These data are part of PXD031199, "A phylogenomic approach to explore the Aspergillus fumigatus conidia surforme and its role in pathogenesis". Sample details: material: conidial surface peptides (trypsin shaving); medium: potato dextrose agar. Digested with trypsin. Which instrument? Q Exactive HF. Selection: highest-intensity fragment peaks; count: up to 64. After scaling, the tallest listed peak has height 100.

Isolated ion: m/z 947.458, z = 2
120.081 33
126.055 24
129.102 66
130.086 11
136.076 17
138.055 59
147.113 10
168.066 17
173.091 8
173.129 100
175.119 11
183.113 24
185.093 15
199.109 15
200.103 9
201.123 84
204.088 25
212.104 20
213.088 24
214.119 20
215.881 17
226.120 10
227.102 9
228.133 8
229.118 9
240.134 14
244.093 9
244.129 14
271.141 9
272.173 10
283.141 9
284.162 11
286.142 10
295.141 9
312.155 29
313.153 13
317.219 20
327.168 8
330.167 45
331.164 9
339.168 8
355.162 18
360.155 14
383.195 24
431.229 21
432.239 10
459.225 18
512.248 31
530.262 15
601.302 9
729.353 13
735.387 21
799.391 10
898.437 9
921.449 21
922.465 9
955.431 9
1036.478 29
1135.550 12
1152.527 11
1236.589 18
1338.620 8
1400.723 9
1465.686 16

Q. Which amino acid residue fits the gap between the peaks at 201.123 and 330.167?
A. That is a gap of 129.044, so it matches glutamate (E) (residue mass 129.043).

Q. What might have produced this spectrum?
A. SIEVGATTVDADTTTDAVK, strong, 90%

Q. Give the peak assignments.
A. y1+ = 147.113, y3+ = 317.219, y4+ = 432.239, y7+ = 735.387, y9+ = 921.449, y10+ = 1036.478, y11+ = 1135.550, y12+ = 1236.589, y15+ = 1465.686, b2+ = 201.123, b3+ = 330.167, y1-H2O+ = 129.102, y1-NH3+ = 130.086, b2-H2O+ = 183.113, b3-H2O+ = 312.155, a2+ = 173.129, int. VGA = 228.133, int. EVG = 286.142